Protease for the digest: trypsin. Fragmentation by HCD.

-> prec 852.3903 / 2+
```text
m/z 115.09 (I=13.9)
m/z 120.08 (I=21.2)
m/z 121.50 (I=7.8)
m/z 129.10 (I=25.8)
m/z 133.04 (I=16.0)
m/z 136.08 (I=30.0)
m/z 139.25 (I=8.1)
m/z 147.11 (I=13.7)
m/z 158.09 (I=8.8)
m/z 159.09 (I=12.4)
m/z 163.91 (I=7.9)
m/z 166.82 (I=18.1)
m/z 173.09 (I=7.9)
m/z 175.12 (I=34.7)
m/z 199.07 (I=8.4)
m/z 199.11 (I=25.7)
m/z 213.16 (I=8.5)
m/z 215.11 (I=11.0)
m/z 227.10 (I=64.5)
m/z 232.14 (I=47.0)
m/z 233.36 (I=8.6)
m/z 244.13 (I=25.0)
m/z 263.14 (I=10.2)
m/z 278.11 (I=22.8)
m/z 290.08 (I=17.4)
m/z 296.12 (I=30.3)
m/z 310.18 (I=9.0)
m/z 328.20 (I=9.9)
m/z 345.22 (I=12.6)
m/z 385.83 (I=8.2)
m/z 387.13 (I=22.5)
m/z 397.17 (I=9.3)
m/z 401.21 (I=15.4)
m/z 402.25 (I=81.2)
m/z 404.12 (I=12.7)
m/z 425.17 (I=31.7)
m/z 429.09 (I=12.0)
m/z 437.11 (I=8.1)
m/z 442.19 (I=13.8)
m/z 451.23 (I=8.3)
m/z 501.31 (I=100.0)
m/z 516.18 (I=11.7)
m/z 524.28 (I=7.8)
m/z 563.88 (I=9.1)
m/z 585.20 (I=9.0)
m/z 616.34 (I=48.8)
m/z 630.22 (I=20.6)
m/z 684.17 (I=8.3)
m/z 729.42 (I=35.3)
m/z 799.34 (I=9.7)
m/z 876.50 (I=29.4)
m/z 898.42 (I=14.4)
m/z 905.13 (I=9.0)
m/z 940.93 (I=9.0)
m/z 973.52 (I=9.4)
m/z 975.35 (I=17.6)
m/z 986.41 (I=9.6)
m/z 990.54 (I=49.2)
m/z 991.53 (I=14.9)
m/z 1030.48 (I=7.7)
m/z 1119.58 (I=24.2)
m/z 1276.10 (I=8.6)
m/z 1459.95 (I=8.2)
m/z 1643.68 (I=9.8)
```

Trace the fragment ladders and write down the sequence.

The precursor appears at m/z 852.3903 with charge 2+; its neutral mass is 1702.766 Da.

y series read C-terminus first; origin at water plus a proton (19.018):
y1 175.12: +156.10 = R
y2 232.14: +57.02 = G
y3 345.22: +113.08 = L/I
y4 402.25: +57.03 = G
y5 501.31: +99.06 = V
y6 616.34: +115.03 = D
y7 729.42: +113.08 = L/I
y8 876.50: +147.08 = F
y9 990.54: +114.04 = N
y10 1119.58: +129.04 = E
Step from the final y ion to the whole peptide (MH+): 584.19 = an open gap

b ladder (N-terminus first), start = proton (1.007):
b(n) 199.07: +198.06 = an open gap
b(n) 296.12: +97.05 = P
b(n) 425.17: +129.05 = E
b(n) 585.20: +160.03 = C(+57.02)
b(n) 975.35: +390.15 = an open gap

Putting the steps together: (198.06 Da)PEC[+57.0215]ENFLDVGLGR. This is not a full sequence. L is written for L/I.

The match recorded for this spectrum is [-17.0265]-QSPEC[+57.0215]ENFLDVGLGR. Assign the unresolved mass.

Gap 198.06 -> [-17.0265]-QS (198.064)
The peptide's calculated mass is 1702.762 Da.

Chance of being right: 99%
Peak annotations: immonium F 120.08 | immonium C(cam) 133.04 | y1-NH3 158.09 | y1 175.12 | b2 199.07 | int(PE-CO) 199.11 | y2-NH3 215.11 | int(PE) 227.10 | y2 232.14 | b3-H2O 278.11 | int(EC[+57.0215]) 290.08 | b3 296.12 | y3-NH3 328.20 | y3 345.22 | int(PEC[+57.0215]) 387.13 | a4 397.17 | y4 402.25 | int(C[+57.0215]EN) 404.12 | b4 425.17 | y5 501.31 | int(PEC[+57.0215]E) 516.18 | b5 585.20 | y6 616.34 | int(PEC[+57.0215]EN) 630.22 | y7 729.42 | y8 876.50 | y9-NH3 973.52 | b8 975.35 | y9 990.54 | y10 1119.58